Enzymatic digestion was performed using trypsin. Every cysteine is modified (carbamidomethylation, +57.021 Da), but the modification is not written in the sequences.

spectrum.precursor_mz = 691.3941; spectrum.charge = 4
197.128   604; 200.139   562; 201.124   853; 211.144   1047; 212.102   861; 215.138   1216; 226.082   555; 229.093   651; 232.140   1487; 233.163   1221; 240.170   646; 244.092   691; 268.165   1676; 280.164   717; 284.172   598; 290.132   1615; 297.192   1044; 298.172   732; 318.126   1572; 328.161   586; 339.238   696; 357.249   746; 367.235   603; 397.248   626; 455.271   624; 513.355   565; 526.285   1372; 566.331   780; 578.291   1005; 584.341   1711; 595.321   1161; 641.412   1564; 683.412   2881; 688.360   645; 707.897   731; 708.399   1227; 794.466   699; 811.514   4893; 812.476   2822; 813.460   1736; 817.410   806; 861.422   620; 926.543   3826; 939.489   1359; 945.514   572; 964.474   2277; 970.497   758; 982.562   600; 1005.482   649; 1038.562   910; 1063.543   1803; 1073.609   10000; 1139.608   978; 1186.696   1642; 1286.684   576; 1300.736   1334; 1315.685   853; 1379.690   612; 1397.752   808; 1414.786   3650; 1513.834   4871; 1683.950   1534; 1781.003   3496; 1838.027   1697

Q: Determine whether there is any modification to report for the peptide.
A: No, there is none to report.

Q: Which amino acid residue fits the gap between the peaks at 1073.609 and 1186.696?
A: With a residue mass of 113.084, leucine or isoleucine (L/I) matches the gap of 113.087.

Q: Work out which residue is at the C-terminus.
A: Lysine, K.

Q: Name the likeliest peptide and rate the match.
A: TGKPLSVELGPGIVNNIFDGIQRPLK
Match probability: 99%

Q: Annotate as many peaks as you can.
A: 1073.609 is y9; 811.514 is y7; 1513.834 is y13; 926.543 is y8; 1414.786 is y12; 1781.003 is y16; 683.412 is b7; 584.341 is b6; 1838.027 is y17; 268.165 is internal LGP; 1186.696 is y10; 641.412 is y5; 1683.950 is y15; 526.285 is internal PLSVE; 1300.736 is y11; 708.399 is y12^2+ 13C; 595.321 is internal PGIVNN; 211.144 is internal PL; 212.102 is internal GPG; 201.124 is internal LS; 1397.752 is y12-17; 566.331 is b6-18; 357.249 is y3; 707.897 is y12^2+; 339.238 is y3-18; 229.093 is internal NN; 397.248 is internal PLSV; 455.271 is internal GIQR; 367.235 is internal PGIV; 982.562 is b10; 328.161 is internal VNN; 513.355 is y4

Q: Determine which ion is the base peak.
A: m/z 1073.609 corresponds to y9, i.e. the last 9 residues (FDGIQRPLK), charge 1+.